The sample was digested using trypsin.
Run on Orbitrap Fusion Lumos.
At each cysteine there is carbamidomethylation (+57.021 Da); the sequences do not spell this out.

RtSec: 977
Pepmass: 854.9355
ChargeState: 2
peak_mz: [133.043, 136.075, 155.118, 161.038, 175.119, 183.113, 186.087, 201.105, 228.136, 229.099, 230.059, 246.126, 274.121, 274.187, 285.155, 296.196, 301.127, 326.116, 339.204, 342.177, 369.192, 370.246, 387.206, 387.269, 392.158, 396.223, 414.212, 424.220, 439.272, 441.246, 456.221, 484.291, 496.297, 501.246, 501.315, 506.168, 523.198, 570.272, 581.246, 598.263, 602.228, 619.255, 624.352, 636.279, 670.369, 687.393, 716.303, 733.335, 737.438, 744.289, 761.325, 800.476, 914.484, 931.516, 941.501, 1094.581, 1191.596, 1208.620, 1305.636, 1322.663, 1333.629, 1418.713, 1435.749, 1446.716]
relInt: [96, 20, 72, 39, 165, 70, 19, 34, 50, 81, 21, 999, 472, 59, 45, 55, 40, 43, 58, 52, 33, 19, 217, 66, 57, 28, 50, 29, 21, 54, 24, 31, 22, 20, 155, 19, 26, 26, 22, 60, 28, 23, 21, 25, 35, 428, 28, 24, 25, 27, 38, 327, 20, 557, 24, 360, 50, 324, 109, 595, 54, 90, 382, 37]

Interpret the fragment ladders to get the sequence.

Converting the precursor at m/z 854.9355 (2+) to neutral mass gives 1707.856 Da.

y series read C-terminus first; origin at water plus a proton (19.018):
y1 175.119: +156.101 = R
y2 274.187: +99.068 = V
y3 387.269: +113.082 = L/I
y4 501.315: +114.046 = N
y5 687.393: +186.078 = W
y6 800.476: +113.083 = L/I
y7 931.516: +131.040 = M
y8 1094.581: +163.065 = Y
y9 1208.620: +114.039 = N
y10 1322.663: +114.043 = N
y11 1435.749: +113.086 = L/I
Gap between the last y ion and the whole peptide (MH+): 273.11 = a gap, perhaps C(+57.02) + L/I, or S + W

The b ladder begins at 1.007 (a proton) and is read from the N-terminus:
b2 274.121: +273.114 = a gap, perhaps C(+57.02) + L/I, or S + W
b3 387.206: +113.085 = L/I
b4 501.246: +114.040 = N

So far the sequence reads {273.114}LNNYMLWNLVR, with masses in place of the unread parts. Leu and Ile weigh the same, so both are written L.

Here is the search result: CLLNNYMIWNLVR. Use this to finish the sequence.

The gap of 273.114 is C[+57.0215]L, calculated 273.115.
Whole peptide: calculated 1707.859 Da, measured 1707.856.

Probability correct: 99%
Ion assignments:
| m/z | ion |
|---|---|
| 175.119 | y1 |
| 274.187 | y2 |
| 387.269 | y3 |
| 501.315 | y4 |
| 687.393 | y5 |
| 800.476 | y6 |
| 931.516 | y7 |
| 1094.581 | y8 |
| 1208.620 | y9 |
| 1322.663 | y10 |
| 1435.749 | y11 |
| 274.121 | b2 |
| 387.206 | b3 |
| 501.246 | b4 |
| 370.246 | y3-NH3 |
| 484.291 | y4-NH3 |
| 670.369 | y5-NH3 |
| 914.484 | y7-NH3 |
| 1191.596 | y9-NH3 |
| 1305.636 | y10-NH3 |
| 1418.713 | y11-NH3 |
| 369.192 | b3-H2O |
| 598.263 | b5-NH3 |
| 761.325 | b6-NH3 |
| 133.043 | a1 |
| 246.126 | a2 |
| 228.136 | LN internal |
| 301.127 | WN internal |
| 342.177 | LNN internal |
| 392.158 | NNY internal |
| 414.212 | IWN internal |
| 523.198 | NNYM internal |
| 136.075 | imm(Y) |